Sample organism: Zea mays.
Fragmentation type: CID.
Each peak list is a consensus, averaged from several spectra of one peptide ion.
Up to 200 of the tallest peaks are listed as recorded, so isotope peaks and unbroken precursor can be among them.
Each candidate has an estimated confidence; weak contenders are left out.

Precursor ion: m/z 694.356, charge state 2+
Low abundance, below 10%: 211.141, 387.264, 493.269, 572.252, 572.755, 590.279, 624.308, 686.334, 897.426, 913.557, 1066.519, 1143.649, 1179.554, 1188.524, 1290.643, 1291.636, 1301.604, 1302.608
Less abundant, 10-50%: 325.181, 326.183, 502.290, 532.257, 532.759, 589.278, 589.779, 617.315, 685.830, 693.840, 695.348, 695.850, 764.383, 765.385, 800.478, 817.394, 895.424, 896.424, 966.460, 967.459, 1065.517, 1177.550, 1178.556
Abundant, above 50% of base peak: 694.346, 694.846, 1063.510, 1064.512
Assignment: PLNPAMFDDVLR
Confidence: very high, 99%
Modified residues: none
Chemical formula: C62H98N16O18S
Theoretical neutral mass: 1386.6966 Da
Cleavages seen: 9 of 11
Stretches of unproven order: V10-R12
Peak annotations: 211.141 b2, 325.181 b3, 326.183 b3 isotope, 387.264 y3, 493.269 b5, 502.290 y4, 532.257 y9^2+, 532.759 y9^2+ isotope, 589.278 y10^2+, 589.779 y10^2+ isotope, 590.279 y10^2+ 2nd isotope, 617.315 y5, 624.308 b6, 685.830 parent-NH3^2+, 686.334 parent-NH3^2+ isotope, 694.346 parent^2+, 694.846 parent^2+ isotope, 695.348 parent^2+ 2nd isotope, 695.850 parent^2+ 3rd isotope, 764.383 y6, 765.385 y6 isotope, 895.424 y7, 896.424 y7 isotope, 897.426 y7 2nd isotope, 966.460 y8, 967.459 y8 isotope, 1063.510 y9, 1064.512 y9 isotope, 1065.517 y9 2nd isotope, 1066.519 y9 3rd isotope, 1177.550 y10, 1178.556 y10 isotope, 1179.554 y10 2nd isotope, 1290.643 y11, 1291.636 y11 isotope